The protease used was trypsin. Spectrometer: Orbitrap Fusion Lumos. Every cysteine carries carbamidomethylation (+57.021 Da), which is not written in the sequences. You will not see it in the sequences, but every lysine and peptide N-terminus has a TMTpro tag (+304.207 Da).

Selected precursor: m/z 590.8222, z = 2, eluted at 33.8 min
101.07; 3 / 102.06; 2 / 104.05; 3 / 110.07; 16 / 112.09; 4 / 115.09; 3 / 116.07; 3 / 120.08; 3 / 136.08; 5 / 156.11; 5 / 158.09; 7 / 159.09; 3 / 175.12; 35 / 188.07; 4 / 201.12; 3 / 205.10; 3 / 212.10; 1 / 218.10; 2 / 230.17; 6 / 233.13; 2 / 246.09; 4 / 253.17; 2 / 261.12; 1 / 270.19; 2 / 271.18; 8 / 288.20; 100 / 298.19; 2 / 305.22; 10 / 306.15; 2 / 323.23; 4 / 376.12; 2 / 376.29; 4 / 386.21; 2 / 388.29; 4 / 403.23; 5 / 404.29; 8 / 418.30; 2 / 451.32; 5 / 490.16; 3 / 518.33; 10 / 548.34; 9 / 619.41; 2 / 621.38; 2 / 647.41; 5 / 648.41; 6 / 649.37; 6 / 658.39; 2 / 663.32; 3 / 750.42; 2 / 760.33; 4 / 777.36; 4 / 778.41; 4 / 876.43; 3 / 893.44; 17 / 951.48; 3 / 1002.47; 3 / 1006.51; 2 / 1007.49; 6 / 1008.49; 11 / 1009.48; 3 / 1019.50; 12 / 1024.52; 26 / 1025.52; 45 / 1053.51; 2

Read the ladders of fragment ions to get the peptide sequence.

The precursor m/z of 590.8222 at charge 2+ translates to a neutral mass of 1179.630 Da.

In the y series, reading runs from the C-terminus and begins at water plus a proton (19.018):
y1 175.12: +156.10 = R
y2 288.20: +113.08 = L/I
y3 403.23: +115.03 = D
y5 663.32: +260.09 = possibly E + M
y6 777.36: +114.04 = N
Last y -> MH+ (whole peptide): 403.28 = V with the terminal +304.21

b series, N-terminal end first, starting from the mass of a proton (1.007):
b1 404.29: +403.28 = V with the terminal +304.21
b2 518.33: +114.04 = N
b3 649.37: +131.04 = M
b4 778.41: +129.04 = E
b5 893.44: +115.03 = D
b6 1006.51: +113.07 = L/I
MH+ minus water minus the last b ion: 156.12 = R

The match is VNMEDLR (calculated mass 1179.624 Da). The masses do not tell L from I, so that choice is not read from the ladders.

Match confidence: firm
Annotated peaks:
- y1 +R, 175.12
- y2 +L, 288.20
- y3 +D, 403.23
- y5 +ME, 663.32
- y6 +N, 777.36
- b1 +V, 404.29
- b2 +N, 518.33
- b3 +M, 649.37
- b4 +E, 778.41
- b5 +D, 893.44
- b6 +L, 1006.51
- y1-NH3, 158.09
- y2-H2O, 270.19
- y2-NH3, 271.18
- y3-NH3, 386.21
- y6-NH3, 760.33
- b5-NH3, 876.43
- a1, 376.29
- a3, 621.38
- a4, 750.42
- internal NM-CO, 218.10
- internal NM, 246.09
- internal MED, 376.12
- internal NMED, 490.16
- E immonium, 102.06
- M immonium, 104.05
- R-NH3 immonium, 112.09
- cleaved tag, 305.22